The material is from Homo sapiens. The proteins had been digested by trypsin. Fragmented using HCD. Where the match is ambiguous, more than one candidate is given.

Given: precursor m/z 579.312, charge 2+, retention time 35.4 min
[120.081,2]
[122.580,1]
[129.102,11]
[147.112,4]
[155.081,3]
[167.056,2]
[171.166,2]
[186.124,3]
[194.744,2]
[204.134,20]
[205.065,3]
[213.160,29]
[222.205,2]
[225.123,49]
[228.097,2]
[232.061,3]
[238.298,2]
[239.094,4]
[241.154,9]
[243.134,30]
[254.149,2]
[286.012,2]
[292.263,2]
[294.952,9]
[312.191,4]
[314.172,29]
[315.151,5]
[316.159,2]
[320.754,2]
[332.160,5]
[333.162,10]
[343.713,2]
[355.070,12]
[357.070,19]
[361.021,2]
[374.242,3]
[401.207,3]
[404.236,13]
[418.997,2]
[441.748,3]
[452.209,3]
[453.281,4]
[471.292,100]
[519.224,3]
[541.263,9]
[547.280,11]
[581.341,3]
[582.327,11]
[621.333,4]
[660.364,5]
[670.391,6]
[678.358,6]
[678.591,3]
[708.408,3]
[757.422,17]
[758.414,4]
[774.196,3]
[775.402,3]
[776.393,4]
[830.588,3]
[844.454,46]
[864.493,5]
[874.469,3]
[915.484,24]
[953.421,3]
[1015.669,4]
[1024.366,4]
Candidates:
* (ac)-SLASSAQPGLGK 0.99
Matched intensity: 60%; Backbone bonds with an ion: 8 of 11; Taxon: Homo sapiens
Ions assigned: 129.102 = y(1)-H2O, 147.112 = y(1), 155.081 = PG internal, 186.124 = y(2)-H2O, 204.134 = y(2), 225.123 = b(2)-H2O, 243.134 = b(2), 314.172 = b(3), 374.242 = y(4), 401.207 = b(4), 471.292 = y(5), 541.263 = b(6)-H2O, 582.327 = y(6)-NH3, 670.391 = y(7), 757.422 = y(8), 844.454 = y(9), 915.484 = y(10)